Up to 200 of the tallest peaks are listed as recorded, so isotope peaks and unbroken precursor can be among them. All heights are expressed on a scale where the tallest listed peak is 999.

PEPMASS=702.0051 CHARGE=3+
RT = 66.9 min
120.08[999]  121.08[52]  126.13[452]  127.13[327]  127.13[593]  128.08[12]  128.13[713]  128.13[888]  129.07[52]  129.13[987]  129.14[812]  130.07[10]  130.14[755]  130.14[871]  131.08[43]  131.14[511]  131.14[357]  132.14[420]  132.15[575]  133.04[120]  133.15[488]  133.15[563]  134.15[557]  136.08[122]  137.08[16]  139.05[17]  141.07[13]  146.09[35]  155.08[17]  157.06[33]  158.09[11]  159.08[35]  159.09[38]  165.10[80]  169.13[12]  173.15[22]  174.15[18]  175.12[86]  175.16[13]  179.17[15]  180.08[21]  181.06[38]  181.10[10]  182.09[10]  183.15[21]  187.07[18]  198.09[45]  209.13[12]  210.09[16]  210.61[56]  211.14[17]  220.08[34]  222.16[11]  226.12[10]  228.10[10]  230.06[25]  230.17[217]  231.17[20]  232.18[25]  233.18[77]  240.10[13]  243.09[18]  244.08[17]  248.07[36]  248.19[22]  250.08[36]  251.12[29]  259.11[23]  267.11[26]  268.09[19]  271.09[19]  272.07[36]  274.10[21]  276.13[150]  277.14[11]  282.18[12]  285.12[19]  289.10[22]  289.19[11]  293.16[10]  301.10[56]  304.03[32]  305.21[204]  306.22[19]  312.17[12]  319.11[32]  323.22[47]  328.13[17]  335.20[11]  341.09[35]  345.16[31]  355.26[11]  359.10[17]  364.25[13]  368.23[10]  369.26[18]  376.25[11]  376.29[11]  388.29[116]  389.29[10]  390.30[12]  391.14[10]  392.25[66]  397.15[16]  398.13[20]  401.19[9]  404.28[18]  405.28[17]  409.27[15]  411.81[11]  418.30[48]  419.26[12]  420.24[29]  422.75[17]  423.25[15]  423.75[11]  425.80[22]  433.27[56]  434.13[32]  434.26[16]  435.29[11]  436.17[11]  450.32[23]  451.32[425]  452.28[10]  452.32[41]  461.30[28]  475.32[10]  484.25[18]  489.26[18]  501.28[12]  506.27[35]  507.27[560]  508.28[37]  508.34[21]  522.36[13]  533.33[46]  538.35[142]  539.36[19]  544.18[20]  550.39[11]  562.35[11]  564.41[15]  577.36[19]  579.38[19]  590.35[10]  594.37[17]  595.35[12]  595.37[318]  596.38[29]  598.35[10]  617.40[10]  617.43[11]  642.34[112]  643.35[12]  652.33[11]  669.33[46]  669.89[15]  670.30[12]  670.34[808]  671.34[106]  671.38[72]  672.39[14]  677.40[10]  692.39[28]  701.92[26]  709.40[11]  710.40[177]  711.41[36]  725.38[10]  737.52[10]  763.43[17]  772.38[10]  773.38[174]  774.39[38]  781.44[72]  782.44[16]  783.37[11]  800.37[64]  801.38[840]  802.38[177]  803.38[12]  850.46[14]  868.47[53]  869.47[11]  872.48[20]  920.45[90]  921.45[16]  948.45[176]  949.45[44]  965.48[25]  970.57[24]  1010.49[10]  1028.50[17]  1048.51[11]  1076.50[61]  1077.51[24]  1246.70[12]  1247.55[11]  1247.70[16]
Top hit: (tmtpro)-SDYMFQC(cam)SADGSK(tmtpro) (confidence 99%)
PTMs: a TMTpro tag on the N-terminus, carbamidomethylation on C7 and a TMTpro tag on K13; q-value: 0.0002; Protein match: Glutathione synthetase (Gss, P46413); Measured neutral mass: 2102.993 Da; Order not fixed by the main ion series: none
Assigned peaks: imm. F at 120.08, imm. F iso1 at 121.08, reporter at 126.13, reporter at 127.13, reporter at 127.13, reporter at 128.13, reporter at 128.13, reporter at 129.13, reporter at 129.14, reporter at 130.14, reporter at 130.14, int(SA-CO) at 131.08, reporter at 131.14, reporter at 131.14, reporter at 132.14, reporter at 132.15, imm. C(cam) at 133.04, reporter at 133.15, reporter at 133.15, reporter at 134.15, imm. Y at 136.08, imm. Y iso1 at 137.08, int(SA-H2O) at 141.07, int(SA) at 159.08, int(AD) at 187.07, int(C(cam)S-CO) at 220.08, int(C(cam)S-H2O) at 230.06, int(C(cam)S) at 248.07, int(SAD) at 274.10, int(FQ) at 276.13, int(FQ) iso1 at 277.14, int(QC(cam)) at 289.10, y3-H2O²⁺ at 289.19, int(C(cam)SA-H2O) at 301.10, cleaved tag at 305.21, cleaved tag iso1 at 306.22, int(C(cam)SA) at 319.11, a1 at 364.25, b1 at 392.25, int(C(cam)SAD) at 434.13, int(FQC(cam)) at 436.17, y1 at 451.32, y1 iso1 at 452.32, b2-H2O at 489.26, b2 at 507.27, b2 iso1 at 508.28, y2 at 538.35, y2 iso1 at 539.36, y3-H2O at 577.36, y3 at 595.37, y3 iso1 at 596.38, a3 at 642.34, a3 iso1 at 643.35, b3 at 670.34, b3 iso1 at 671.34, y4-H2O at 692.39, y4 at 710.40, y4 iso1 at 711.41, y5-H2O at 763.43, a4 at 773.38, a4 iso1 at 774.39, y5 at 781.44, y5 iso1 at 782.44, b4-H2O at 783.37, b4 at 801.38, b4 iso1 at 802.38, b4 iso2 at 803.38, y6-H2O at 850.46, y6 at 868.47, y6 iso1 at 869.47, a5 at 920.45, a5 iso1 at 921.45, b5 at 948.45, b5 iso1 at 949.45, y7-H2O at 1010.49, y7 at 1028.50, a6 at 1048.51, b6 at 1076.50, b6 iso1 at 1077.51

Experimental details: Sampled organism(s): Rattus norvegicus. Tissue lysed in RIPA buffer with inhibitors; SP3 digestion with trypsin; TMTpro 16-plex labelling; two fractions; nano-LC (UltiMate 3000, NanoMate ESI) on Q Exactive HF, top-15 data-dependent acquisition. The sample: strain: Wistar (RjHan:WI), male; material: liver; fraction: 1. Enzymatic digestion was performed using trypsin. Recorded with HCD fragmentation (instrument: Q Exactive HF).